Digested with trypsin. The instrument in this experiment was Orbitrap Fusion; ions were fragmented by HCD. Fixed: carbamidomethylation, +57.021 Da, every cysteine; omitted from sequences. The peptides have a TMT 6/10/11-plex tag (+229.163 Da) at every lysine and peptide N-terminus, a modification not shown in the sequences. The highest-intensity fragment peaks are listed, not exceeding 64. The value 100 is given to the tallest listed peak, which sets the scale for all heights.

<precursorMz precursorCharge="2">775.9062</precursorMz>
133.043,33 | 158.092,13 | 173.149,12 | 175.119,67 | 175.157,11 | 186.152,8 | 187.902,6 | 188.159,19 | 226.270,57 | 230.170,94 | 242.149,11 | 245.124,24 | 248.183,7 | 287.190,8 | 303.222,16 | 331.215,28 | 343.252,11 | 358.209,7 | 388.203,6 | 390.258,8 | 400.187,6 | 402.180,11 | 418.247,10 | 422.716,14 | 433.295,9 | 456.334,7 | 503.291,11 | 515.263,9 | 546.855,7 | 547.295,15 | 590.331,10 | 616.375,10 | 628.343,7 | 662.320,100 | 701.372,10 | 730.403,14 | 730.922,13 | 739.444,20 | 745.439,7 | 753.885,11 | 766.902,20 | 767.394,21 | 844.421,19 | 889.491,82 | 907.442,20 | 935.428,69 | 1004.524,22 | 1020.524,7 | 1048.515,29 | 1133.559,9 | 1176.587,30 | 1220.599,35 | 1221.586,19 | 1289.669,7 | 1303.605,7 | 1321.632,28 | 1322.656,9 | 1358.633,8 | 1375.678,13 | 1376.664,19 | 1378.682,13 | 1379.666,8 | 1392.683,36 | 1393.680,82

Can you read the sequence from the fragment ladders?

The precursor, m/z 775.9062 with charge state 2+, has neutral mass 1549.798 Da.

y ladder, read from the C-terminal end, beginning with water plus a proton (19.018):
y1 175.119: +156.101 = R
y? 503.291: +328.172 = a gap (residues unknown)
y? 616.375: +113.084 = L/I
y? 889.491: +273.116 = maybe C(+57.02) + L/I, or S + W; order not shown
y? 1004.524: +115.033 = D
y? 1133.559: +129.035 = E
y? 1220.599: +87.040 = S
From the final y ion to the full peptide (MH+): 330.21 = T with the terminal +229.16

b ladder from the N-terminus, baseline proton = 1.007:
b1 331.215: +330.208 = T with the terminal +229.16
b2 418.247: +87.032 = S
b3 547.295: +129.048 = E
b4 662.320: +115.025 = D
b6 935.428: +273.108 = maybe C(+57.02) + L/I, or S + W; order not shown
b7 1048.515: +113.087 = L/I
b8 1176.587: +128.072 = Q
b9 1289.669: +113.082 = L/I
Taking water and the last b ion from MH+ leaves 243.13 = maybe R + S; order not shown

Given the precursor mass, the b ion at 1289.669 and the y ion at 175.119 break bonds that are 87.02 apart: S

So far the sequence reads TSED<273.108>LQLSR, with masses in place of the unread parts. Mass does not tell L from I, so L stands for either.

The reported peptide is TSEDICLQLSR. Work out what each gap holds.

IC(cam) weighs 273.115, for the gap of 273.108.
Its calculated mass is 1549.797 Da, and the precursor gives 1549.798.

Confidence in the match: very strong
Interpreted peaks: C(cam) immonium 133.04; y1-NH3 158.09; y1 175.12; tag ion 230.17; internal LQ 242.15; y2-NH3 245.12; a1 303.22; b1 331.22; y3-NH3 358.21; a2 390.26; internal CLQ 402.18; b2 418.25; y4 503.29; internal ICLQ 515.26; b3 547.30; y5 616.38; b4 662.32; p-H2O++ 766.90; p-NH3++ 767.39; y7 889.49; a6 907.44; b6 935.43; y8 1004.52; a7 1020.52; b7 1048.52; y9 1133.56; b8 1176.59; y10 1220.60; b9 1289.67